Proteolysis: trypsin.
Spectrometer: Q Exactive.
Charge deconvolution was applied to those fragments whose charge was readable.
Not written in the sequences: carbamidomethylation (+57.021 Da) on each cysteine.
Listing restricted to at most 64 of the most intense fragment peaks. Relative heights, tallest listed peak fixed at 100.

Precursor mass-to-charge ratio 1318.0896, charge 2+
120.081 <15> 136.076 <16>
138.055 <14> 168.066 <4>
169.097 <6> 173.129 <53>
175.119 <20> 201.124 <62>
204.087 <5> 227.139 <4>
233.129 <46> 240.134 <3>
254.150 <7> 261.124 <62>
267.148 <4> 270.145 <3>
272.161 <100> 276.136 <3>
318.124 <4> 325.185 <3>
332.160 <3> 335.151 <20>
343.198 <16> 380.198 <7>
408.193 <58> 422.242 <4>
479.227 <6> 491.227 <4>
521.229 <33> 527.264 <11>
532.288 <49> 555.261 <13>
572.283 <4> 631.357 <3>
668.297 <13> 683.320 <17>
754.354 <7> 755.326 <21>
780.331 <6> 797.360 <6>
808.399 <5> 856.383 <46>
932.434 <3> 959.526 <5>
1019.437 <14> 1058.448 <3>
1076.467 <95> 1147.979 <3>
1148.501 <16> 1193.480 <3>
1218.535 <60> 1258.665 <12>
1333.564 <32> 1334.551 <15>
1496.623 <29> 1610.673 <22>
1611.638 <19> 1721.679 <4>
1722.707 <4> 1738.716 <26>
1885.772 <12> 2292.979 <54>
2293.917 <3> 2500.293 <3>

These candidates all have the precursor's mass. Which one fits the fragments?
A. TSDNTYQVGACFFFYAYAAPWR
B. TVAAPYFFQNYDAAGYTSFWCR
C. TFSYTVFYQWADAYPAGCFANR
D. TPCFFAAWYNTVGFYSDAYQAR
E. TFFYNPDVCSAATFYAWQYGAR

B fits best.

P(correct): 99%
Annotation:
272.161 b3
1076.467 y8
201.124 b2
261.124 internal-PY
1218.535 y10
408.193 internal-PYF
2292.979 y18
173.129 a2
856.383 y6
233.129 internal-PY-CO
521.229 y3
1333.564 y11
1496.623 y12
1738.716 y14
1610.673 y13
755.326 y5
335.151 y2
175.119 y1
683.320 internal-PYFFQ
136.076 Y immonium
343.198 b4
120.081 F immonium
1019.437 y7
555.261 internal-PYFF
668.297 y4
254.150 b3-H2O
479.227 internal-APYF
169.097 internal-AP
797.360 internal-PYFFQN
318.124 y2-NH3
422.242 b5-H2O
240.134 internal-AAP
276.136 internal-FQ
325.185 b4-H2O
1058.448 y8-H2O
332.160 internal-APY